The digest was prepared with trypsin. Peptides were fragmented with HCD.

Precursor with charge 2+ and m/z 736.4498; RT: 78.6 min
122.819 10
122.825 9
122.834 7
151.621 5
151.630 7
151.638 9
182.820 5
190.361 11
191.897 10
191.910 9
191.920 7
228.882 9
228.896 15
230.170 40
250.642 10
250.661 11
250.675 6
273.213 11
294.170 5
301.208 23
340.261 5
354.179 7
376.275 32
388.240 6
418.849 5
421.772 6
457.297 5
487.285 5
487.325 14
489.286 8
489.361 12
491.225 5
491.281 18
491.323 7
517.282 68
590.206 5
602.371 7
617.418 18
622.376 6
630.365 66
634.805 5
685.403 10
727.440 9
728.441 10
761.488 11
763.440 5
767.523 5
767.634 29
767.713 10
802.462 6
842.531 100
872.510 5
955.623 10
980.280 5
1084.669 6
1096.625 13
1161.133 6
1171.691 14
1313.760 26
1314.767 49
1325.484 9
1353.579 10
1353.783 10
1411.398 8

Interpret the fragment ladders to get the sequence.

The 2+ precursor at m/z 736.4498 corresponds to a neutral mass of 1470.885 Da.

y ladder, starting at 19.018 for water plus a proton, read from the C-terminus:
y1 376.275: +357.257 = K(+229.16)
y2 489.361: +113.086 = L/I
y3 617.418: +128.057 = Q
y5 842.531: +225.113 = perhaps P + Q (order unknown)
y6 955.623: +113.092 = L/I
y7 1084.669: +129.046 = E
y8 1171.691: +87.022 = S
Gap from the last y ion to MH+: 300.20 = A with the terminal +229.16

For the b series, read from the N-terminus and start from a proton (1.007):
b1 301.208: +300.201 = A with the terminal +229.16
b2 388.240: +87.032 = S
b3 517.282: +129.042 = E
b4 630.365: +113.083 = L/I
b ion 1096.625: +466.260 = an open gap
Whole peptide (MH+, less water) minus the last b ion: 357.26 = K(+229.16)

From these steps alone: (tmt)-ASEL[225.113]QLK(tmt). L is written for L/I.

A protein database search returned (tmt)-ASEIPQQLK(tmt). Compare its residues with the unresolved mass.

Gap 225.113 -> PQ (225.111)
The peptide's calculated mass is 1470.881 Da.

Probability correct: 0.99
Annotated peaks: 230.170 = cleaved tag, 273.213 = a1, 301.208 = b1, 354.179 = internal PQQ, 376.275 = y1, 388.240 = b2, 421.772 = y5^2, 489.286 = a3, 489.361 = y2, 517.282 = b3, 602.371 = a4, 617.418 = y3, 630.365 = b4, 727.440 = precursor-H2O^2, 728.441 = y4-NH3, 842.531 = y5, 955.623 = y6, 1084.669 = y7, 1096.625 = b8, 1171.691 = y8